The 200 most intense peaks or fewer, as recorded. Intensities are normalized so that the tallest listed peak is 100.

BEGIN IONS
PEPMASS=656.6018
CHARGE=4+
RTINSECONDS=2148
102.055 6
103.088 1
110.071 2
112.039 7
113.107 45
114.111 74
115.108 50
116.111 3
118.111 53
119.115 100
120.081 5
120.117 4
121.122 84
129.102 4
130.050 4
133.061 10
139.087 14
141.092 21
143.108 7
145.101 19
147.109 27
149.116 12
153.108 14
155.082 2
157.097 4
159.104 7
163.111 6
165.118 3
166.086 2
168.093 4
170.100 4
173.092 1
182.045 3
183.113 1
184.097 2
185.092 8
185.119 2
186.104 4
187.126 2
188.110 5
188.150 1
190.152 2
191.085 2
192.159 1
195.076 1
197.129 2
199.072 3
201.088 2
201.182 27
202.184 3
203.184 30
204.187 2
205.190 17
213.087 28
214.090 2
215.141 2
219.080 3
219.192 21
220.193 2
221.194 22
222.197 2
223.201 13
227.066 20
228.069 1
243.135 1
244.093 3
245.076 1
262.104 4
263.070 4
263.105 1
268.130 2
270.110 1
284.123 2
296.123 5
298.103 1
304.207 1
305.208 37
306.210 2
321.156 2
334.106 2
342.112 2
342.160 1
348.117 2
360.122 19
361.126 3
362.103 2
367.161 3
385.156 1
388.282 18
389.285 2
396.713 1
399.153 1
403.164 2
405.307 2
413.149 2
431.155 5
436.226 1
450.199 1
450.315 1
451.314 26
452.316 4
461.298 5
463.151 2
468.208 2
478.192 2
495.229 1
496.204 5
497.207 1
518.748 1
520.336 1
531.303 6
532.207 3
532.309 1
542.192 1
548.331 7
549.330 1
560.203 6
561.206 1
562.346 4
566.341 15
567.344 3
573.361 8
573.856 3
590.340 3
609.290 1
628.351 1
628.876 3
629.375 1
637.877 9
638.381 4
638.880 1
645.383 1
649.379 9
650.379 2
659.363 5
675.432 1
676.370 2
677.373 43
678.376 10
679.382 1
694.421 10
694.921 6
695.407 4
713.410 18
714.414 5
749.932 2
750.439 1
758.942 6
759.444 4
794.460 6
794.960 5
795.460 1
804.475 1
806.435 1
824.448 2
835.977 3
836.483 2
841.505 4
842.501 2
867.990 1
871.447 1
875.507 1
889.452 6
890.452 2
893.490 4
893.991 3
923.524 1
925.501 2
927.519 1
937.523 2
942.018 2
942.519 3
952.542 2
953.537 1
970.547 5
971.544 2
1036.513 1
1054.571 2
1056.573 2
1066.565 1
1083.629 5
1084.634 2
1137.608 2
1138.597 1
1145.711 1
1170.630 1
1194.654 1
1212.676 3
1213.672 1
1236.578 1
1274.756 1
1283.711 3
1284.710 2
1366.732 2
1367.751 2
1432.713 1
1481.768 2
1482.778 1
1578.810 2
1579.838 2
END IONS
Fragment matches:
451.314	y1
566.341	y2
713.410	y3
1145.711	y4
573.361	y4++
1274.756	y5
637.877	y5++
694.421	y6++
758.942	y7++
794.460	y8++
925.501	y10++
130.050	b1
245.076	b2
677.373	b3
889.452	b5
518.748	b6++
1236.578	b8
548.331	y2-H2O
695.407	y3-H2O
628.876	y5-H2O++
749.932	y7-H2O++
893.490	y10-CH4SO++
227.066	b2-H2O
659.363	b3-H2O
871.447	b5-H2O
436.226	b5-H2O++
102.055	a1
649.379	a3
334.106	int DM(+15.99)A
360.122	int PDM(+15.99)
431.155	int PDM(+15.99)A
463.151	int DM(+15.99)AE
560.203	int PDM(+15.99)AE
645.383	int DK(+304.21)P
675.432	int IEK(+304.21)
804.475	int EIEK(+304.21)
113.107	reporter
114.111	reporter
115.108	reporter
116.111	reporter
118.111	reporter
119.115	reporter
120.117	reporter
121.122	reporter
228.069	b2-H2O iso1
361.126	int PDM(+15.99) iso1
452.316	y1 iso1
549.330	y2-H2O iso1
561.206	int PDM(+15.99)AE iso1
567.344	y2 iso1
629.375	y5-H2O++ iso1
638.381	y5++ iso1
638.880	y5++ iso2
650.379	a3 iso1
678.376	b3 iso1
679.382	b3 iso2
694.921	y6++ iso1
714.414	y3 iso1
750.439	y7-H2O++ iso1
759.444	y7++ iso1
794.960	y8++ iso1
795.460	y8++ iso2
890.452	b5 iso1
893.991	y10-CH4SO++ iso1
Likeliest peptide: (+42.01)-SDK(+304.21)PDM(+15.99)AEIEK(+304.21)FDK(+304.21)
Estimated probability: 99%
Could also be: none
Elemental formula: C94[13C]21H187N26[15N]3O37S
Calculated mass: 2622.3979 Da
Precursor mass error: -7.5 ppm
Share of listed intensity explained: 54%
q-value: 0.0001
From protein: Thymosin beta (TMSB4X, E7EC28)
Organism: Capra hircus

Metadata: Organism(s): Capra hircus. Sample details: strain: Anhui white goat; material: ovary; itraq mix: prepubertal and pubertal ovaries. Cleavage enzyme: trypsin. The instrument was Q Exactive HF.